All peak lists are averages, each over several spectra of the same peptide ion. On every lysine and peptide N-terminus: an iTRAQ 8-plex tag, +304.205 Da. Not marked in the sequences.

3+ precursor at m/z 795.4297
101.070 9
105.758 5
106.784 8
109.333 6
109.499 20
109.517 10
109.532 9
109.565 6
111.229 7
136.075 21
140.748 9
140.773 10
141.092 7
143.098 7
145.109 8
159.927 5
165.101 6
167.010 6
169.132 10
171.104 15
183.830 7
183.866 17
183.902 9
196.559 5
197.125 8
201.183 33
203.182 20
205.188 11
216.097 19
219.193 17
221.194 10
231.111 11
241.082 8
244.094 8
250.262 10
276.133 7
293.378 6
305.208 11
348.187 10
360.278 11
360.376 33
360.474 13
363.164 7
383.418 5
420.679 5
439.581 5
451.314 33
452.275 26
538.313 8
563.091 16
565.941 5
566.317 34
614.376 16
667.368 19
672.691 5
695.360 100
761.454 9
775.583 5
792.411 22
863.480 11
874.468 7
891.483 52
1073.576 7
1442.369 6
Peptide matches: {"FNEPVLSQFQEFYK": "99%"}
Elemental formula: C99[13C]14H166N24[15N]2O30 | Theoretical neutral mass: 2383.2674 Da | Matched intensity: 50% | Bond coverage: 8 of 13 | From protein: Probable phosphoribosylformylglycinamidine synthase, chloroplastic/mitochondrial (At1g74260, Q9M8D3) | Order not shown by the fragments: L6-E11
Ions assigned:
- imm. Q, 101.070
- imm. Y, 136.075
- internal-PV-CO, 169.132
- internal-PV, 197.125
- internal-SQ, 216.097
- internal-NE, 244.094
- internal-QF, 276.133
- tag ion, 305.208
- internal-SQF, 363.164
- y1, 451.314
- b1, 452.275
- b2, 566.317
- y2, 614.376
- a3, 667.368
- b3, 695.360
- y3, 761.454
- b4, 792.411
- a5, 863.480
- b5-NH3, 874.468
- b5, 891.483
- b7-H2O, 1073.576

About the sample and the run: Sampled organism(s): Arabidopsis thaliana. The technique used to fragment the peptides was HCD.